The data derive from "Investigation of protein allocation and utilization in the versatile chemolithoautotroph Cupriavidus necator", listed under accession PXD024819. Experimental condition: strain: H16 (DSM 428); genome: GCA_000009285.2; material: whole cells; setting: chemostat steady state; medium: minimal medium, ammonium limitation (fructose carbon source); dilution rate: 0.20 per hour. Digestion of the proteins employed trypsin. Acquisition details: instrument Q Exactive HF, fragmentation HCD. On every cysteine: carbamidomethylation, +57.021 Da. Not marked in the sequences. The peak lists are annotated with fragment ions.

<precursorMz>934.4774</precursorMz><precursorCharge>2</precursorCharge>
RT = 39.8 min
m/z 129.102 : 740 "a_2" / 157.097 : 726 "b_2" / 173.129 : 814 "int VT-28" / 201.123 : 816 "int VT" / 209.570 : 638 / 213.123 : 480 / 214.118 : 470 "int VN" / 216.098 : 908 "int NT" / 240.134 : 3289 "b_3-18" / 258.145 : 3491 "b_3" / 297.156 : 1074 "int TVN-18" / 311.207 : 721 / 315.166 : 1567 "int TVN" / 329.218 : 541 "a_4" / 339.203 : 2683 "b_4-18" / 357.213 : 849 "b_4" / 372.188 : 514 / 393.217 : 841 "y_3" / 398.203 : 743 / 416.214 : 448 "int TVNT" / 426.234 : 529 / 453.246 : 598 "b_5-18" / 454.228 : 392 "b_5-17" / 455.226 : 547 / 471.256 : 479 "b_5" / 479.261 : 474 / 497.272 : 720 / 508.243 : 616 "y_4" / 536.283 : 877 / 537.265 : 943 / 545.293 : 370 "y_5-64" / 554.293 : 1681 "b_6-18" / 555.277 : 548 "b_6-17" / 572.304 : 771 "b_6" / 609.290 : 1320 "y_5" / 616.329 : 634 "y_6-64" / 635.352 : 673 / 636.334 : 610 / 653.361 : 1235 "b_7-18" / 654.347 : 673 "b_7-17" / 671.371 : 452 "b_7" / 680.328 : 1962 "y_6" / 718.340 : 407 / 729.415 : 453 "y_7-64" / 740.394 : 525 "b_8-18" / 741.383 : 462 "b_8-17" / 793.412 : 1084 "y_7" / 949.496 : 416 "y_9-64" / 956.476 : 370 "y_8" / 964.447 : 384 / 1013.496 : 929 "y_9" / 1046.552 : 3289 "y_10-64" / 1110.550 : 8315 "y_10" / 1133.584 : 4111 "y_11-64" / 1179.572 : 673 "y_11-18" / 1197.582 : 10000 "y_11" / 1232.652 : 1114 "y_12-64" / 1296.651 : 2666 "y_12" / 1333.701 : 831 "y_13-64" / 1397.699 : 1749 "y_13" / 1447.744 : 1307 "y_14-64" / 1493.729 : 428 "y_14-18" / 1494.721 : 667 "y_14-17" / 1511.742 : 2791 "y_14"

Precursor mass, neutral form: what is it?
Subtract 1.00728 from the m/z and multiply the result by 2: 1866.940 Da.

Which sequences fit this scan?
- GVTVNTVSPGYIATDM(+15.99)VK | 99%

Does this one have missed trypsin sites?
No missed cleavages.